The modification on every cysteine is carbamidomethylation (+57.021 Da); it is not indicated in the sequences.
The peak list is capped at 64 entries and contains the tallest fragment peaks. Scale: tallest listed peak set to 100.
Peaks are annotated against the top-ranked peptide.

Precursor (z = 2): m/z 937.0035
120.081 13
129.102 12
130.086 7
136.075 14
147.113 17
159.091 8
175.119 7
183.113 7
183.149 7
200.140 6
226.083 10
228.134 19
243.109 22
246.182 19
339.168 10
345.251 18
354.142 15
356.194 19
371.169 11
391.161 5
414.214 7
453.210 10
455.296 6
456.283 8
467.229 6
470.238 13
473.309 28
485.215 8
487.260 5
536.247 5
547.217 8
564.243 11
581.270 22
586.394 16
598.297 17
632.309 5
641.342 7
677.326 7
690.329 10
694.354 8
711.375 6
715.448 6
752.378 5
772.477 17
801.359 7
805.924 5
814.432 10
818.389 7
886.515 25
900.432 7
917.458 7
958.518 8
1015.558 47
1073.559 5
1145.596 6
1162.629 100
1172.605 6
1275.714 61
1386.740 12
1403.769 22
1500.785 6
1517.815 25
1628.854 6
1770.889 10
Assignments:
120.081	immonium F
129.102	y1-H2O+
130.086	y1-NH3+
147.113	y1+
159.091	immonium W
200.140	a2+
228.134	b2+
243.109	internal-NQ
246.182	y2+
339.168	b3-NH3+
345.251	y3+
356.194	b3+
371.169	internal-QNQ
391.161	internal-FEN
414.214	internal-NWL
453.210	b4-NH3+
455.296	y4-H2O+
456.283	y4-NH3+
470.238	b4+
473.309	y4+
485.215	internal-NQNQ
581.270	b5-NH3+
586.394	y5+
598.297	b5+
694.354	b6-NH3+
711.375	b6+
772.477	y6+
814.432	y13-H2O++
886.515	y7+
1015.558	y8+
1145.596	y9-NH3+
1162.629	y9+
1275.714	y10+
1386.740	y11-NH3+
1403.769	y11+
1500.785	y12-NH3+
1517.815	y12+
1628.854	y13-NH3+
Peptide: LNQNQLFENWLQVVK
How sure: 0.99
Modifications: none
Chemical formula: C86H133N23O24
Precursor error: +1.6 ppm
Bond coverage: 13 of 14
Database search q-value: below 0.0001
Species: Toxoplasma gondii

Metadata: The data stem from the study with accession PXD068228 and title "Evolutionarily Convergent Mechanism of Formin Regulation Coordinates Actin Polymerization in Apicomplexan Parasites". The sample comes from Toxoplasma gondii ME49. Conditions of this sample: strain: ME49; extract: in-gel tryptic digest. The sample was digested using trypsin. Spectrometer: Orbitrap Eclipse.